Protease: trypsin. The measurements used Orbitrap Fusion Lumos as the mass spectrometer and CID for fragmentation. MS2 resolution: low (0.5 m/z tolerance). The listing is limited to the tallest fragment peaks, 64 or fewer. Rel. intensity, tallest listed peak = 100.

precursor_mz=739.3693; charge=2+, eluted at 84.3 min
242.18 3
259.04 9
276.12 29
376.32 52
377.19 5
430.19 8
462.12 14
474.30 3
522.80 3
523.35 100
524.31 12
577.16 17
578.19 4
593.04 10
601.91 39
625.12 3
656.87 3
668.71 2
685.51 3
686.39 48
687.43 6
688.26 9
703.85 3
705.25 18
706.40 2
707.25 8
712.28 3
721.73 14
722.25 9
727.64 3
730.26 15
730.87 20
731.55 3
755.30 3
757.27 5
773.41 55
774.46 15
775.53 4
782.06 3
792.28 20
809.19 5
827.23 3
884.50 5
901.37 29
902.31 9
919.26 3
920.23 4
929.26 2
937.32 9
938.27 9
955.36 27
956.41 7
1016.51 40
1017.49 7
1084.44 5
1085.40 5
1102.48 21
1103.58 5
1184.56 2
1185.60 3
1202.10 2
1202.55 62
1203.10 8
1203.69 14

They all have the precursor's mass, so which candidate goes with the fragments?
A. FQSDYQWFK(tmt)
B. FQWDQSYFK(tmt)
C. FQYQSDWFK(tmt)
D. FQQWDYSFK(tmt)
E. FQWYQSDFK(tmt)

Final answer: B, FQWDQSYFK(tmt). Count of matched b and y ions: 7 for A, 15 for B, 7 for C, 9 for D and 10 for E.

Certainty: very strong, 99%
Peak labels: b2-17 = 259.04; b2 = 276.12; y1 = 376.32; y1 13C = 377.19; b3 = 462.12; y2 = 523.35; y2 13C = 524.31; b4 = 577.16; b4 13C = 578.19; y7(2+) = 601.91; y3 = 686.39; y3 13C = 687.43; b5-17 = 688.26; b5 = 705.25; b5 13C = 706.40; parent-18(2+) = 730.26; y4-18 = 755.30; y4 = 773.41; y4 13C = 774.46; b6 = 792.28; y5-17 = 884.50; y5 = 901.37; y5 13C = 902.31; b7-18 = 937.32; b7-17 = 938.27; b7 = 955.36; b7 13C = 956.41; y6 = 1016.51; y6 13C = 1017.49; b8-18 = 1084.44; b8 = 1102.48; b8 13C = 1103.58; y7-18 = 1184.56; y7-17 = 1185.60; y7 = 1202.55